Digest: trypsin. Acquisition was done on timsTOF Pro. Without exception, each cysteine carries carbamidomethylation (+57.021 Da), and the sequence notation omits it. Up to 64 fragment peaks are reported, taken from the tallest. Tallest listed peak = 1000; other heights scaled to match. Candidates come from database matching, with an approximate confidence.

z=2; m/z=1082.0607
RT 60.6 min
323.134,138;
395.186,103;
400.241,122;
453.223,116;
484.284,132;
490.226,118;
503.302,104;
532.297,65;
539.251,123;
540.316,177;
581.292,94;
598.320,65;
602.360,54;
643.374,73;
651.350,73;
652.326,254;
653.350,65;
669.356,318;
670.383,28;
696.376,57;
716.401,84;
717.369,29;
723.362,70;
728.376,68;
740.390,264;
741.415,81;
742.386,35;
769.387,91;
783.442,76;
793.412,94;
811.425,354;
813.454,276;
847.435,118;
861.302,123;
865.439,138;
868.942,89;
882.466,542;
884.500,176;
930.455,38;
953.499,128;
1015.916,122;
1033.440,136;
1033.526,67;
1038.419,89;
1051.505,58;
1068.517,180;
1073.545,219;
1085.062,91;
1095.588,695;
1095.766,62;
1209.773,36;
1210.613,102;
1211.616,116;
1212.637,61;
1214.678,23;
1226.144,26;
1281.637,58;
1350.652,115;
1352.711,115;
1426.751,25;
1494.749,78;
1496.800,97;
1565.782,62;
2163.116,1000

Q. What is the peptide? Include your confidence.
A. EALLGNAAAAADPNAPNVQVTR
Certainty: 0.95

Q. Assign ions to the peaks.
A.
m/z 2163.116: precursor
m/z 1095.588: y10
m/z 882.466: b10
m/z 811.425: b9
m/z 669.356: b7
m/z 813.454: y7
m/z 740.390: b8
m/z 652.326: b7-NH3
m/z 1073.545: precursor-NH3^2
m/z 1068.517: b12
m/z 884.500: y8
m/z 865.439: b10-NH3
m/z 484.284: b5
m/z 953.499: b11
m/z 1211.616: y11 M+1
m/z 1350.652: b15
m/z 1352.711: y13
m/z 503.302: y4
m/z 1210.613: y11
m/z 581.292: b6-NH3
m/z 793.412: b9-H2O
m/z 868.942: y18^2
m/z 716.401: y6
m/z 1494.749: y15
m/z 651.350: b7-H2O
m/z 723.362: b8-NH3
m/z 598.320: b6
m/z 1565.782: y16
m/z 1051.505: b12-NH3
m/z 1281.637: y12
m/z 602.360: y5

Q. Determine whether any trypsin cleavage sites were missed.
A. Zero.

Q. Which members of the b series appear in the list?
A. b5, b6, b7, b8, b9, b10, b11, b12 and b15.